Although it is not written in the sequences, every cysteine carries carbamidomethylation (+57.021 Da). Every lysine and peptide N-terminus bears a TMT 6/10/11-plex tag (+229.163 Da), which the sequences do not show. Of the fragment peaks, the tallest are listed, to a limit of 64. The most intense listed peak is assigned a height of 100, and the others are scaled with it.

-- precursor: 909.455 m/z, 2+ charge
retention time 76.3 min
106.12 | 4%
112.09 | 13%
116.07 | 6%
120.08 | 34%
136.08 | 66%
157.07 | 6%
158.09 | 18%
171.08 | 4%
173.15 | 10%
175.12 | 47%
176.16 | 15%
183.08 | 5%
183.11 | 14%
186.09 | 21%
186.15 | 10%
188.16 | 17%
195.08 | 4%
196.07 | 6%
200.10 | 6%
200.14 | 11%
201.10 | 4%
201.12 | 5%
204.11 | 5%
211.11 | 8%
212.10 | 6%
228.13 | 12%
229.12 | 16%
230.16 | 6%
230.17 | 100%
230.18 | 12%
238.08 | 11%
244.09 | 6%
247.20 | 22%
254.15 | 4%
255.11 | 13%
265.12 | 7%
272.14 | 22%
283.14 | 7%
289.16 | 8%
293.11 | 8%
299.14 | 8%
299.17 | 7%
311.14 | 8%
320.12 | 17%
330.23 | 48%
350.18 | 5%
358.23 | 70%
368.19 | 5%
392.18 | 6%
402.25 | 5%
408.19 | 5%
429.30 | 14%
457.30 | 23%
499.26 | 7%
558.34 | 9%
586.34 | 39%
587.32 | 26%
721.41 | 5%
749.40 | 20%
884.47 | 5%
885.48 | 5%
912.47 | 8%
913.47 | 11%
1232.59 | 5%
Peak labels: 112.09 -> immonium R-NH3; 120.08 -> immonium F; 136.08 -> immonium Y; 158.09 -> y1-NH3+; 175.12 -> y1+; 186.09 -> internal AN; 200.14 -> internal NL-CO; 201.12 -> internal VE-CO; 211.11 -> internal VE-H2O; 228.13 -> internal NL; 229.12 -> internal VE; 230.17 -> intact tag; 244.09 -> internal GDA; 265.12 -> internal EY-CO; 272.14 -> y2-NH3+; 283.14 -> internal YF-CO; 289.16 -> y2+; 293.11 -> internal EY; 299.17 -> internal ANL; 311.14 -> internal YF; 320.12 -> internal FGD; 330.23 -> a1+; 358.23 -> b1+; 392.18 -> internal VEY; 402.25 -> y3+; 429.30 -> a2+; 457.30 -> b2+; 499.26 -> y4-NH3+; 558.34 -> a3+; 586.34 -> b3+; 587.32 -> y5+; 721.41 -> a4+; 749.40 -> b4+; 884.47 -> a5+; 885.48 -> a5+ 13C; 912.47 -> b5+
First choice: QVEYYFGDANLNR
Conf.: very high, 99%
Not ruled out: nothing close
PTMs: only the fixed ones; Chemical formula: C79[13C]4H121N20[15N]O25; Theoretical neutral mass: 1816.8947 Da; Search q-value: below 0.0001; Residues whose order the peaks leave open: F6-D8, A9-N10

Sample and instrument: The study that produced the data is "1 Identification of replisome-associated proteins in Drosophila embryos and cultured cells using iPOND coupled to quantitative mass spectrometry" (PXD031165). The origin of the sample is Drosophila melanogaster. Experimental condition: material: whole embryos; time: 3-5 h after egg laying (post-MZT); extract: iPOND streptavidin pull-down of EdU-labelled nascent chromatin; multiplexed conditions: EdU pulse and thymidine chase replicates. Digestion was done with trypsin. The peptide ions were fragmented by HCD.